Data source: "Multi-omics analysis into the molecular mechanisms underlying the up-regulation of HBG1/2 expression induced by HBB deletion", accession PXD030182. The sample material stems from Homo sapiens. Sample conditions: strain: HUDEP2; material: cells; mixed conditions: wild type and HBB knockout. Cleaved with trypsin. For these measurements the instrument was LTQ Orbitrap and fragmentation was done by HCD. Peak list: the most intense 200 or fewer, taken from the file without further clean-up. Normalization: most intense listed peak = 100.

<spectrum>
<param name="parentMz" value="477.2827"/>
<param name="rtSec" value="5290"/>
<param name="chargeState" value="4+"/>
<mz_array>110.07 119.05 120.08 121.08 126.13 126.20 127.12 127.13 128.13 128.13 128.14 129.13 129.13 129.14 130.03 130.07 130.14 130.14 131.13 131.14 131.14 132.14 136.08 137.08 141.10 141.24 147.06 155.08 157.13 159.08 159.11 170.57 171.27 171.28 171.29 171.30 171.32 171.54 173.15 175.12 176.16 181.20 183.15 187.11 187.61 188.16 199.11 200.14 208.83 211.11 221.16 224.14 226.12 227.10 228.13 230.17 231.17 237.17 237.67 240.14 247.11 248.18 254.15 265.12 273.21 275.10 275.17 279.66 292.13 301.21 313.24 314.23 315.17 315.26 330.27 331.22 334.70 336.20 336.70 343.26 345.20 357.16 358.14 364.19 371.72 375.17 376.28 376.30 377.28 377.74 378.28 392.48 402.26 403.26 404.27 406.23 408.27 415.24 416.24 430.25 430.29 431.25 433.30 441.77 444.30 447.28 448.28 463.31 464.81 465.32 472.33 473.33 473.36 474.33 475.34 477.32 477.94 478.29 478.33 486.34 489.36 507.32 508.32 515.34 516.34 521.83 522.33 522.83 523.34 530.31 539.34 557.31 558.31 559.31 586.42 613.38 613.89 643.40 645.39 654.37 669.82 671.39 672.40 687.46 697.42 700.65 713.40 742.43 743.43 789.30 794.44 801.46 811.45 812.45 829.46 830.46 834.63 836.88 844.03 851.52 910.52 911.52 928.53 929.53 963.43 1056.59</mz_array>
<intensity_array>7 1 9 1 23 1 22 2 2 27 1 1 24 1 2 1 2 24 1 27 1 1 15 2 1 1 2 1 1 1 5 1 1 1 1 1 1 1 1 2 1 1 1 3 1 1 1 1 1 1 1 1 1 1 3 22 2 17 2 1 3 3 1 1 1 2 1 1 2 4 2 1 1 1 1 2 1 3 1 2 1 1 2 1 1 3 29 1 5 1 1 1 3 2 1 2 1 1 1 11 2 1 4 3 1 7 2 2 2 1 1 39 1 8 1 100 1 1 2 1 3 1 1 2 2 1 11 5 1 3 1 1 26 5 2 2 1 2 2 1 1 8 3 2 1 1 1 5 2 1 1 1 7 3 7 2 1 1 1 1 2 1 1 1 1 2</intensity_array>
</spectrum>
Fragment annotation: 376.28 y1 +K(tmt), 473.33 y2 +P, 237.17 y2^2, 586.42 y3 +L, 687.46 y4 +T, 301.21 b1 +(tmt)-A, 430.25 b2 +E, 558.31 b3 +Q, 671.39 b4 +L, 742.43 b5 +A, 829.46 b6 +S, 928.53 b7 +V, 1056.59 b8 +Q, 654.37 b4-NH3, 811.45 b6-H2O, 910.52 b7-H2O, 273.21 a1, 402.26 a2, 530.31 a3, 643.40 a4, 801.46 a6, 159.08 int. AS, 159.11 int. SV-CO, 187.11 int. SV, 200.14 int. VQ-CO, 228.13 int. VQ, 247.11 int. YT-H2O, 265.12 int. YT, 292.13 int. QY, 315.17 int. SVQ, 136.08 imm Y, 230.17 tag ion, 126.13 tag reporter, 127.12 tag reporter, 127.13 tag reporter, 128.13 tag reporter, 128.13 tag reporter, 128.14 tag reporter, 129.13 tag reporter, 129.13 tag reporter, 129.14 tag reporter, 130.14 tag reporter, 130.14 tag reporter, 131.13 tag reporter, 131.14 tag reporter, 131.14 tag reporter, 132.14 tag reporter+i, 137.08 imm Y+i, 231.17 tag ion+i, 237.67 y2^2+i, 377.28 y1+i, 378.28 y1+2i, 403.26 a2+i, 431.25 b2+i, 474.33 y2+i, 475.34 y2+2i, 559.31 b3+i, 672.40 b4+i, 812.45 b6-H2O+i, 830.46 b6+i, 929.53 b7+i
Candidate sequences:
1. (tmt)-AEQLASVQYTLPK(tmt)	99%
Modified residues: a TMT 6/10/11-plex tag on the N-terminus and a TMT 6/10/11-plex tag on K13; Elemental formula: C81[13C]8H146N18[15N]2O25; Calculated monoisotopic mass: 1905.0977 Da; Precursor mass error: +2.1 ppm; Bond coverage: 12 of 12; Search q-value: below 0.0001; Species: Homo sapiens